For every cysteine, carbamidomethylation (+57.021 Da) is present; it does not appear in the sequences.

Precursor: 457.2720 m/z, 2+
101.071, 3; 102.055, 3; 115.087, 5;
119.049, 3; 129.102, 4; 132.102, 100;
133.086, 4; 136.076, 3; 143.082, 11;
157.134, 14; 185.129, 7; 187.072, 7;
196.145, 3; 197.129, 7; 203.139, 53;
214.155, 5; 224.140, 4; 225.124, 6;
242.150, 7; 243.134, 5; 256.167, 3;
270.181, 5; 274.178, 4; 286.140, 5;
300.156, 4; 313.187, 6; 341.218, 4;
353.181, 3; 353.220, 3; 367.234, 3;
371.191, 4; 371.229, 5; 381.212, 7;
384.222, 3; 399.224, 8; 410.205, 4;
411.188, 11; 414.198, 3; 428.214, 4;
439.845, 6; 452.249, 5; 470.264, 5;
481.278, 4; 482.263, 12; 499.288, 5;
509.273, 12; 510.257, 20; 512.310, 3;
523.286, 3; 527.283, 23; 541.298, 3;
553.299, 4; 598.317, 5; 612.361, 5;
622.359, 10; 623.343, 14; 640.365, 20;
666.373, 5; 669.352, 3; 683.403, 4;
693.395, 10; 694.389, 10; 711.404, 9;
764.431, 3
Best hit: QLEGVLAAL
P(correct): 0.99
PTMs: none | Formula: C41H72N10O13 | Precursor error: +1.5 ppm | Share of listed intensity explained: 74% | From protein: Thymidylate kinase (tmk, Q2SWM4) | Protein's organism: Burkholderia thailandensis | Precursor neutral mass: 912.529 Da | Residues the ladder does not order: Q1-L2
Matched peaks: {"a1": 101.071, "E immonium": 102.055, "internal AA-CO": 115.087, "y1": 132.102, "internal AA": 143.082, "y2-H2O": 185.129, "internal EG": 187.072, "y2": 203.139, "a2": 214.155, "b2-H2O": 224.140, "b2-NH3": 225.124, "b2": 242.150, "internal LE": 243.134, "y3-H2O": 256.167, "internal GVL": 270.181, "y3": 274.178, "internal EGV": 286.140, "internal LEG": 300.156, "internal GVLA": 341.218, "b3-H2O": 353.181, "b3": 371.191, "internal LEGV": 399.224, "b4-H2O": 410.205, "b4-NH3": 411.188, "b4": 428.214, "a5": 499.288, "b5-H2O": 509.273, "b5-NH3": 510.257, "b5": 527.283, "b6-H2O": 622.359, "b6-NH3": 623.343, "b6": 640.365, "b7-H2O": 693.395, "b7": 711.404, "b8-H2O": 764.431}

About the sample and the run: Organisms in this study: Homo sapiens and Burkholderia thailandensis. Click reaction with biotin-alkyne and streptavidin enrichment; short SDS-PAGE lane cut into 10 bands, in-gel trypsin digestion; nanoLC C18 coupled to Q Exactive, data-dependent top-15, label-free spectral counting. Recorded for this sample: extract: total lysate (input); fraction: gel band 9. Cleaved with trypsin. Acquired on Q Exactive.